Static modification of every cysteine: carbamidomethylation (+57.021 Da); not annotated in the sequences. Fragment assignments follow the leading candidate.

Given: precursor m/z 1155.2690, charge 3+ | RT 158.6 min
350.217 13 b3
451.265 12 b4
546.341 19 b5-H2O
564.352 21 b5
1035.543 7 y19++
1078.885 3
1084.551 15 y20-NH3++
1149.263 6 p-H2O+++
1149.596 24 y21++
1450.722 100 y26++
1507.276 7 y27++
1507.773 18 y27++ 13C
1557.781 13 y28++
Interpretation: VLHTLPQDYVIDNQEGVREPLGMSGVRLEAK
Match confidence: weak, 60%
Also possible: none close
Precursor neutral mass: 3462.785 Da

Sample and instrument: The sample under study is from Pseudomonas putida KT2440. Conditions of this sample: strain: PaW85 (KT2440 isogenic); material: whole cells; genotype: truA deletion; medium: M9 glucose + casamino acids; time: mid-log phase. Proteins were subjected to digestion with trypsin. Spectra were acquired on LTQ Orbitrap XL.